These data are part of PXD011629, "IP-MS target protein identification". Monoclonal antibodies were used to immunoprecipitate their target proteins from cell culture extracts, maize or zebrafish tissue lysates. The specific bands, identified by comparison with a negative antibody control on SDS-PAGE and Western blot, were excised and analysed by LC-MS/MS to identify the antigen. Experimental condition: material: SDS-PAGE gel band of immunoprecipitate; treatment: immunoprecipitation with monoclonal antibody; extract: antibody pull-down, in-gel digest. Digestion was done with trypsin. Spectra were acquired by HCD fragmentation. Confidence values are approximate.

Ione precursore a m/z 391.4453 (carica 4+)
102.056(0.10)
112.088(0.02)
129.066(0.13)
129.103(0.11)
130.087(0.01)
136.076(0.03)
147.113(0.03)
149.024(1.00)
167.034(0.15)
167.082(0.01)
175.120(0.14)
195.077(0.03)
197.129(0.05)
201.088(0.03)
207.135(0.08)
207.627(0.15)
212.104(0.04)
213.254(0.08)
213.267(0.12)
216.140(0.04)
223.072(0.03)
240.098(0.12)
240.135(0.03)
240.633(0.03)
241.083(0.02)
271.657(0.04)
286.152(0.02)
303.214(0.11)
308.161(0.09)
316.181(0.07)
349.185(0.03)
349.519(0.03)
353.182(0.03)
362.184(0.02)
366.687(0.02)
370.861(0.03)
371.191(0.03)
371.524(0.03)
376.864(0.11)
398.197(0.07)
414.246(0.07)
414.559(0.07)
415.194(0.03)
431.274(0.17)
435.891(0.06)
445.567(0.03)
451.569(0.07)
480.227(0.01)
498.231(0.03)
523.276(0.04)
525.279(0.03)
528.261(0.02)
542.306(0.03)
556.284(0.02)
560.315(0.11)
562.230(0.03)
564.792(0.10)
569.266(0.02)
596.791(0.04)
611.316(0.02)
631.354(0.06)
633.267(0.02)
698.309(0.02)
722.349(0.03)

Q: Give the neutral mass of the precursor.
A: That works out to 1561.752 Da: (m/z − 1.00728) × 4.

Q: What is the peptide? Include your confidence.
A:
#1 EQLM[+15.9949]REEAEQKR, 99%

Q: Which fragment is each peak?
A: 102.056 a(1), 112.088 R-NH3 immonium, 175.120 y(1), 207.627 y(3)-NH3²⁺, 216.140 y(3)²⁺, 240.098 b(2)-H2O, 241.083 b(2)-NH3, 271.657 y(4)-H2O²⁺, 303.214 y(2), 316.181 y(5)²⁺, 349.185 y(8)³⁺, 349.519 y(8)³⁺ M+1, 353.182 b(3)-H2O, 371.191 b(3), 398.197 y(9)³⁺, 414.246 y(3)-NH3, 415.194 internal REE, 431.274 y(3), 435.891 y(10)³⁺, 523.276 y(8)²⁺, 542.306 y(4)-H2O, 560.315 y(4), 562.230 internal M[+15.9949]REE, 564.792 y(9)-CH4SO²⁺, 596.791 y(9)²⁺, 631.354 y(5)

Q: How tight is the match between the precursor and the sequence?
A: m/z (calc) = 391.4452; error = +0.2 ppm.